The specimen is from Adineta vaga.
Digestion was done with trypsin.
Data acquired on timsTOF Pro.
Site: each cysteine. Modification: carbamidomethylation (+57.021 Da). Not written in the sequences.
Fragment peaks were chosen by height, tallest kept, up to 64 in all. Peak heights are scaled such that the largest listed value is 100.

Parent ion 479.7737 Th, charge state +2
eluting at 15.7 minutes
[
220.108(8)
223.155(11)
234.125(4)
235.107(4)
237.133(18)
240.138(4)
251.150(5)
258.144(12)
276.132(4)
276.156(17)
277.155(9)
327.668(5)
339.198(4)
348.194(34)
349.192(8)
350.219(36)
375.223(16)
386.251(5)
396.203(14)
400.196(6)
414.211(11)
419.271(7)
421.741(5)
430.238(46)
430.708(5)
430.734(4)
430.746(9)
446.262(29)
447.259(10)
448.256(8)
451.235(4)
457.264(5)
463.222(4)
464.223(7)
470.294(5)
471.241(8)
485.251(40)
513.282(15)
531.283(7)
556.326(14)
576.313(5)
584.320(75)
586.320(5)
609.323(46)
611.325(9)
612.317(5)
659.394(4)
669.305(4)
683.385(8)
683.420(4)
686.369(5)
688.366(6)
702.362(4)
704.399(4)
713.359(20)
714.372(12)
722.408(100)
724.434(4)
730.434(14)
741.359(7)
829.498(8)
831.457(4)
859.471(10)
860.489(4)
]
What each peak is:
276.156,y2
375.223,y3
446.262,y4
609.323,y5
722.408,y6
859.471,y7
430.238,y7++
237.133,b2
350.219,b3
513.282,b4
584.320,b5
683.385,b6
258.144,y2-H2O
704.399,y6-H2O
556.326,a5
223.155,int(HI-CO)
235.107,int(YA)
251.150,int(HI)
277.155,int(IY)
348.194,int(IYA)
414.211,int(HIY)
447.259,int(IYAV)
463.222,int(YAVE)
485.251,int(HIYA)
Ranked matches:
  VHIYAVEK - 0.99
Theoretical neutral mass: 957.5284 Da | Precursor error: +4.7 ppm | Bond coverage: 6 of 7 | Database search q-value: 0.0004 | Observed mass: 957.533 Da